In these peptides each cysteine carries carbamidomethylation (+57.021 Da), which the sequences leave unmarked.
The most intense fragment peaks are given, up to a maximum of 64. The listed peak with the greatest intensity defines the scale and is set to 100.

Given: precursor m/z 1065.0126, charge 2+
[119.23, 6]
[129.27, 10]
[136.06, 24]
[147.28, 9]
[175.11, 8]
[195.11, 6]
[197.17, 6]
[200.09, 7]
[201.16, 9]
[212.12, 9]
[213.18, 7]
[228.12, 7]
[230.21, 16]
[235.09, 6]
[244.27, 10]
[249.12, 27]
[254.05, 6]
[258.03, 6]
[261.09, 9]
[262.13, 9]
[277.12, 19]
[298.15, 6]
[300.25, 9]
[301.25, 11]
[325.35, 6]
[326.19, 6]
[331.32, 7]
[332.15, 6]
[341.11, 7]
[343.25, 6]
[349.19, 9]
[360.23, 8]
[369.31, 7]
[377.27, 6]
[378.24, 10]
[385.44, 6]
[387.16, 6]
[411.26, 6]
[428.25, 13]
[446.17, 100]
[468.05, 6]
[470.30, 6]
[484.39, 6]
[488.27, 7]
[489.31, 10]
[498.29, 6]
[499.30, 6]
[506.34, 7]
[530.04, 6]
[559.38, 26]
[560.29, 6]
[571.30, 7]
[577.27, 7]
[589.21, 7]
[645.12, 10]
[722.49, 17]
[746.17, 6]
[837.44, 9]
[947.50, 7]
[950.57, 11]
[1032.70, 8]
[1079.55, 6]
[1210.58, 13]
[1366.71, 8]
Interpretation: YLTQAGEGVMELDYLPSDK
Assignment confidence: 99%
Modifications: none
Elemental formula: C94H145N21O33S
Theoretical neutral mass: 2128.0034 Da
Mass error: +3.4 ppm
Explained intensity: 51%
Cleavages seen: 15 of 18
Precursor neutral mass: 2128.011 Da
Order not shown by the fragments: Y1-L2, G6-E7, G8-V9
Ion assignments:
[119.23, 6] (unknown)
[129.27, 10] (unknown)
[136.06, 24] (unknown)
[147.28, 9] (y(1))
[175.11, 8] (unknown)
[195.11, 6] (unknown)
[197.17, 6] (unknown)
[200.09, 7] (unknown)
[201.16, 9] (unknown)
[212.12, 9] (unknown)
[213.18, 7] (unknown)
[228.12, 7] (unknown)
[230.21, 16] (unknown)
[235.09, 6] (unknown)
[244.27, 10] (y(2)-18)
[249.12, 27] (a(2))
[254.05, 6] (unknown)
[258.03, 6] (unknown)
[261.09, 9] (unknown)
[262.13, 9] (y(2))
[277.12, 19] (b(2))
[298.15, 6] (unknown)
[300.25, 9] (unknown)
[301.25, 11] (unknown)
[325.35, 6] (unknown)
[326.19, 6] (unknown)
[331.32, 7] (unknown)
[332.15, 6] (unknown)
[341.11, 7] (unknown)
[343.25, 6] (unknown)
[349.19, 9] (y(3))
[360.23, 8] (b(3)-18)
[369.31, 7] (unknown)
[377.27, 6] (unknown)
[378.24, 10] (b(3))
[385.44, 6] (unknown)
[387.16, 6] (unknown)
[411.26, 6] (unknown)
[428.25, 13] (y(4)-18)
[446.17, 100] (y(4))
[468.05, 6] (unknown)
[470.30, 6] (unknown)
[484.39, 6] (unknown)
[488.27, 7] (b(4)-18)
[489.31, 10] (b(4)-17)
[498.29, 6] (unknown)
[499.30, 6] (unknown)
[506.34, 7] (b(4))
[530.04, 6] (unknown)
[559.38, 26] (y(5))
[560.29, 6] (unknown)
[571.30, 7] (unknown)
[577.27, 7] (b(5))
[589.21, 7] (unknown)
[645.12, 10] (unknown)
[722.49, 17] (y(6))
[746.17, 6] (unknown)
[837.44, 9] (y(7))
[947.50, 7] (unknown)
[950.57, 11] (y(8))
[1032.70, 8] (unknown)
[1079.55, 6] (y(9))
[1210.58, 13] (y(10))
[1366.71, 8] (y(12))

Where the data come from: Sampled organism(s): Salmonella phage SPN3US. Sample conditions: material: cells; medium: M9CA medium with glucose. Proteins were digested with trypsin. Data acquired on Orbitrap Fusion Lumos. Low-resolution MS/MS; allow 0.5 m/z on fragment masses.